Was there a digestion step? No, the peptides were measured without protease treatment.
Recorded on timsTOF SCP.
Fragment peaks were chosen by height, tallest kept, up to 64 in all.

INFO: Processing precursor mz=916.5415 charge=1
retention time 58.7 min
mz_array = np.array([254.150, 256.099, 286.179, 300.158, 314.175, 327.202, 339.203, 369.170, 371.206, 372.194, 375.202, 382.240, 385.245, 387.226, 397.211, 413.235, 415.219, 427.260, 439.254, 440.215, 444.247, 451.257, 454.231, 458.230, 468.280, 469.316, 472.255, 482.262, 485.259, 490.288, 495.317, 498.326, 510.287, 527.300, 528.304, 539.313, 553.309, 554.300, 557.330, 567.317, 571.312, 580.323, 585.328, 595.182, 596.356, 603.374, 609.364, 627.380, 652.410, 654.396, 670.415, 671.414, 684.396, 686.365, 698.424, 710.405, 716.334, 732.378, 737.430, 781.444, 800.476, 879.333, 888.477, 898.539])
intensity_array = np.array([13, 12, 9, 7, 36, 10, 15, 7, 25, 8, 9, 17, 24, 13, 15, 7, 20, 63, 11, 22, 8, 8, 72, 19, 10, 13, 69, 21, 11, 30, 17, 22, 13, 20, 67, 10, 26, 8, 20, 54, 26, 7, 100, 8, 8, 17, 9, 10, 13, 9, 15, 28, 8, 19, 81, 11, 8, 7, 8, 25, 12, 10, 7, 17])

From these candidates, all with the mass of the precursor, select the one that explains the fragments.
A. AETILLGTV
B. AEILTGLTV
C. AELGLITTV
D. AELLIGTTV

AEILTGLTV, candidate B. The counts of b and y ions that match are 3 for A, 7 for B, 4 for C and 5 for D.

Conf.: 99%
Explained peaks:
286.179 → a(3)
314.175 → b(3)
385.245 → int(ILTG)
427.260 → b(4)
490.288 → y(5)
510.287 → b(5)-H2O
528.304 → b(5)
557.330 → a(6)
567.317 → b(6)-H2O
585.328 → b(6)
603.374 → y(6)
670.415 → a(7)
698.424 → b(7)
781.444 → b(8)-H2O
898.539 → precursor-H2O